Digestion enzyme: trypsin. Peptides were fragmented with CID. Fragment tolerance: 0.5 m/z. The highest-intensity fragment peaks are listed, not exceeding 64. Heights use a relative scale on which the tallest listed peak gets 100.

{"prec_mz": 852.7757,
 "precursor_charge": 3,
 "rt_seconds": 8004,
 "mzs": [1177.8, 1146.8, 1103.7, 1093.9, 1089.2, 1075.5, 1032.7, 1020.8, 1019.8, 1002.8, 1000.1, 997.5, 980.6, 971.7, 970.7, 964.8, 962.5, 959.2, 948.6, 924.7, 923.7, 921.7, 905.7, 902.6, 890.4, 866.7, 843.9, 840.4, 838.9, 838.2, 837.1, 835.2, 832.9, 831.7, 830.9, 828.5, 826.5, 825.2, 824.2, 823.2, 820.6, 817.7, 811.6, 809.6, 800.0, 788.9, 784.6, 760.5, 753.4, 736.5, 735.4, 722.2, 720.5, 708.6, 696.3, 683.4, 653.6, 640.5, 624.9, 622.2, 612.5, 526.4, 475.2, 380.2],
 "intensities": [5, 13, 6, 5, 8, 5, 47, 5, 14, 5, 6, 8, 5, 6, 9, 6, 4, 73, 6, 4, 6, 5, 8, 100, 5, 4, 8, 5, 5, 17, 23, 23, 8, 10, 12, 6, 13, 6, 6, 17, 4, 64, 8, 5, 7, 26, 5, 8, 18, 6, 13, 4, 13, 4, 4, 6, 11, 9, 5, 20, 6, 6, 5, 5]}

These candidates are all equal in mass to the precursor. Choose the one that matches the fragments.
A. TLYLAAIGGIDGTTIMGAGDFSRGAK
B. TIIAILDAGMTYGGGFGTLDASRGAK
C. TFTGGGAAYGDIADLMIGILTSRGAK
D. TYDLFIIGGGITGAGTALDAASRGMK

Candidate D: TYDLFIIGGGITGAGTALDAASRGMK. The counts of b and y ions that match are 3 for A, 2 for B, 6 for C and 22 for D.

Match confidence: high
Peaks accounted for: 902.6 [y20²⁺] | 959.2 [y21²⁺] | 817.7 [y18²⁺] | 1032.7 [y22²⁺] | 788.9 [y17²⁺] | 837.1 [y19-H2O²⁺] | 753.4 [b6] | 1019.8 [y10] | 735.4 [b6-H2O] | 1146.8 [y24²⁺] | 720.5 [y7] | 653.6 [y14²⁺] | 640.5 [b5] | 1089.2 [y23²⁺] | 905.7 [b8-H2O] | 736.5 [b6-H2O M+1] | 948.6 [y9] | 923.7 [b8] | 980.6 [b9] | 1020.8 [y10 M+1] | 1177.8 [y12] | 380.2 [b3] | 866.7 [b7]